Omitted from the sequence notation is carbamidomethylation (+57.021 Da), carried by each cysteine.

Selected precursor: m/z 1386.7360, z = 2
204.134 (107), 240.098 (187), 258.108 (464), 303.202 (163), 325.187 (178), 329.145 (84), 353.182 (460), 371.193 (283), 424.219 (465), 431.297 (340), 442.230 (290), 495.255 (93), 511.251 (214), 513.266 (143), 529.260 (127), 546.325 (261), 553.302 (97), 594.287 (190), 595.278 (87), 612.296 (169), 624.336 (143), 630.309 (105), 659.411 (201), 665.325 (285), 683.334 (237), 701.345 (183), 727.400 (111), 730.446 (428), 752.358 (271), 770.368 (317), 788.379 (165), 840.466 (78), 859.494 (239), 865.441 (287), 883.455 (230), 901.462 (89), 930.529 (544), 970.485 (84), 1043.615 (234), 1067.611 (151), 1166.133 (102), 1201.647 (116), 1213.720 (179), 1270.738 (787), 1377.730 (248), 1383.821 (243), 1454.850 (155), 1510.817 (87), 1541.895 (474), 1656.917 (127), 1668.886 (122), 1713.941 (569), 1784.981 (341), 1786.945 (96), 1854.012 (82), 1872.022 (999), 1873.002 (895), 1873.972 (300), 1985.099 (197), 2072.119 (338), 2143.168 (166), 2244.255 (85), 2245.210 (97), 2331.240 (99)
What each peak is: 204.134 is y2, 303.202 is y3, 431.297 is y4, 546.325 is y5, 659.411 is y6, 730.446 is y7, 859.494 is y8, 930.529 is y9, 1043.615 is y10, 1213.720 is y12, 1270.738 is y13, 1383.821 is y14, 1454.850 is y15, 1541.895 is y16, 1656.917 is y17, 1713.941 is y18, 1784.981 is y19, 1872.022 is y20, 1985.099 is y21, 2072.119 is y22, 2143.168 is y23, 2331.240 is y25, 1166.133 is y25++, 1201.647 is y26++, 258.108 is b2, 371.193 is b3, 442.230 is b4, 529.260 is b5, 630.309 is b6, 701.345 is b7, 788.379 is b8, 901.462 is b9, 1854.012 is y20-H2O, 240.098 is b2-H2O, 353.182 is b3-H2O, 424.219 is b4-H2O, 511.251 is b5-H2O, 612.296 is b6-H2O, 683.334 is b7-H2O, 770.368 is b8-H2O, 883.455 is b9-H2O, 970.485 is b10-H2O, 1377.730 is prec-H2O++
Potential peptides:
1. EQIASTASISAGDSAIGGLIAEALDKVGK (almost certain, 99%)
Elemental formula: C118H202N32O44 | Monoisotopic mass: 2771.4553 Da | Precursor error: +0.8 ppm | Bond coverage: 25 of 28 | Measured neutral mass: 2771.457 Da | Stretches of unproven order: E1-Q2, G18-L19, G28-K29

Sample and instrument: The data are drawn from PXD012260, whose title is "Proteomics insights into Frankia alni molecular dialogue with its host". Sample species: Frankia alni ACN14a. The sample: strain: ACN14a. enzyme=trypsin. Instrument used: Q Exactive.